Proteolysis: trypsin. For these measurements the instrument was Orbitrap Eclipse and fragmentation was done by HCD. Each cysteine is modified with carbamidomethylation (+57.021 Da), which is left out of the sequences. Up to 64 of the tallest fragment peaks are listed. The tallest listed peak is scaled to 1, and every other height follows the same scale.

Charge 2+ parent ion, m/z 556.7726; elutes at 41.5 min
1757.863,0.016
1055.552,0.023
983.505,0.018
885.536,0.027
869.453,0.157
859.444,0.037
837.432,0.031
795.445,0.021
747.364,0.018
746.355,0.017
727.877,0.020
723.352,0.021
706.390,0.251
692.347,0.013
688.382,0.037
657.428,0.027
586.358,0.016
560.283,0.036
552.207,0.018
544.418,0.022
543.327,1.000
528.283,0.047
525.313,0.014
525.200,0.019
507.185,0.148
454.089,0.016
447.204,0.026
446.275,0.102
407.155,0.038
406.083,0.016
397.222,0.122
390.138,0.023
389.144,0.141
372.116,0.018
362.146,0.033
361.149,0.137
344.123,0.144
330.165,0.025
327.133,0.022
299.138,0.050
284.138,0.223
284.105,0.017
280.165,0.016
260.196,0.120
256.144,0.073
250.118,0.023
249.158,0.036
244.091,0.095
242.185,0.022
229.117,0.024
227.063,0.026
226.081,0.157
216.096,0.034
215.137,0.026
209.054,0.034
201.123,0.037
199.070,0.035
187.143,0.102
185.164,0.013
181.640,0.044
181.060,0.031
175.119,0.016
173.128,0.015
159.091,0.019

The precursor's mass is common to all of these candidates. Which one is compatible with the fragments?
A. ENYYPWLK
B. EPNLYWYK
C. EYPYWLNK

Answer: A
Match counts for b and y ions: 7 for A, 2 for B and 1 for C.

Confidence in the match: near certain, 99%
Fragment matches:
* 260.196 = y2
* 446.275 = y3
* 543.327 = y4
* 706.390 = y5
* 869.453 = y6
* 244.091 = b2
* 407.155 = b3
* 242.185 = y2-H2O
* 525.313 = y4-H2O
* 226.081 = b2-H2O
* 227.063 = b2-NH3
* 389.144 = b3-H2O
* 552.207 = b4-H2O
* 216.096 = a2
* 256.144 = internal-PW-CO
* 284.138 = internal-PW
* 299.138 = internal-YY-CO
* 327.133 = internal-YY
* 397.222 = internal-PWL
* 447.204 = internal-YPW
* 560.283 = internal-YPWL
* 159.091 = imm(W)